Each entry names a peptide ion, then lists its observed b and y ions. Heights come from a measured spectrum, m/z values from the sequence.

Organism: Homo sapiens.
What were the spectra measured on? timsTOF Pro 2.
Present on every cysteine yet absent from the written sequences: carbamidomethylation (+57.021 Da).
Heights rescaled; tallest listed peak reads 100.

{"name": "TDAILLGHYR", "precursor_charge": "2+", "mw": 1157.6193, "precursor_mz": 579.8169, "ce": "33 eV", "data": [[532.263,100,"y4"],[645.347,99,"y5"],[758.431,75,"y6"],[401.203,63,"b4"],[338.182,38,"y2"],[288.119,34,"b3"],[217.082,33,"b2"],[684.393,32,"b7"],[627.371,31,"b6"],[942.552,21,"y8"],[514.287,19,"b5"],[475.241,16,"y3"],[871.515,9,"y7"]]}

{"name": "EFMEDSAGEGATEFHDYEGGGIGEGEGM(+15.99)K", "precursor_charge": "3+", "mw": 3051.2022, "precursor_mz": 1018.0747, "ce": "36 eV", "data": [[1028.931,100,"y20^2"],[950.425,88,"y10"],[1000.421,82,"y19^2"],[652.228,72,"b5"],[1121.963,68,"y22^2"],[1258.511,45,"y25^2"],[537.201,43,"b4"],[568.748,38,"y12^2"],[537.234,20,"y5"],[723.298,17,"y7"]]}

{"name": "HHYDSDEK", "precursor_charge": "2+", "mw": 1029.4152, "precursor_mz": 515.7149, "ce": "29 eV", "data": [[593.241,100,"y5"],[755.274,99,"b6"],[438.188,93,"b3"],[276.155,86,"y2"],[275.125,80,"b2"],[893.364,71,"y7"],[553.215,66,"b4"],[756.305,56,"y6"],[640.247,51,"b5"],[478.214,46,"y4"],[391.182,26,"y3"],[884.317,21,"b7"]]}

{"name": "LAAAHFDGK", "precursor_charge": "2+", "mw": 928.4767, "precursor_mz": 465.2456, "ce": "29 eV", "data": [[603.289,100,"y5"],[745.363,88,"y7"],[466.230,84,"y4"],[256.166,60,"b3"],[816.400,55,"y8"],[726.357,47,"b7"],[674.326,45,"y6"],[464.262,41,"b5"],[319.161,33,"y3"],[611.330,19,"b6"],[783.378,10,"b8"]]}